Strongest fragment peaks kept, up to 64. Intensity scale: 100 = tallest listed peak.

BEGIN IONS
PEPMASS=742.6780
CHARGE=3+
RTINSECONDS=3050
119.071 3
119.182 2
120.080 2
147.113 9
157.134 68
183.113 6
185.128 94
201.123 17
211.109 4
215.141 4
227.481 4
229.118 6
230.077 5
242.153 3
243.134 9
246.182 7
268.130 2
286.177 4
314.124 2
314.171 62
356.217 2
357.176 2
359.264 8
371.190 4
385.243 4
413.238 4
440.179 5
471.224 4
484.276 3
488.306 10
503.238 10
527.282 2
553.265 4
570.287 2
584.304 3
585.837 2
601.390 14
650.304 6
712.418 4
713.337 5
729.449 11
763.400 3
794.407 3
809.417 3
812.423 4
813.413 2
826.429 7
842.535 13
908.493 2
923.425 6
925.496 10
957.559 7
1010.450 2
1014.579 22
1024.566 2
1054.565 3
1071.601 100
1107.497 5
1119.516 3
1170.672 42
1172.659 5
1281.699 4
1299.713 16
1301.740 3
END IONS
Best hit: GKEAPFNNFNPSC[Carbamidomethyl]LFPAC[Carbamidomethyl]R
Probability: 90%
Molecular formula: C98H144N28O28S2
Precursor mass error: -1.1 ppm
Matched intensity: 5%
Bond coverage: 5 of 18
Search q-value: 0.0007
Protein match: Carbonic anhydrase 3 (CA3, Q3SZX4)
Taxon: Bos taurus
Observed mass: 2225.012 Da
Order not shown by the fragments: G1-N10, C13-L14, P16-R19
Explained peaks:
| m/z | ion |
|---|---|
| 503.238 | y4 |
| 650.304 | y5 |
| 923.425 | y7 |
| 1010.450 | y8 |
| 1107.497 | y9 |
| 1119.516 | b10 |
| 120.080 | immonium F |
Probably co-isolated: ALEVGGDLQLELVK (2+, m/z 742.42): y1 147.113, b2 185.128, y2 246.182, b3 314.171, y3 359.264, b4 413.238, y4 488.306, b6 527.282, y5 601.390, y6 729.449, y7 842.535, y8 957.559, y9 1014.579, y10 1071.601, y11 1170.672, y12 1299.713

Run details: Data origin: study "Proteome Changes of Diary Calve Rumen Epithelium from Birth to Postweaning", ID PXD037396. Sample: Bos taurus. The sample: strain: Holstein; material: rumen epithelium. Digested with trypsin. Acquisition details: instrument Q Exactive HF, fragmentation HCD.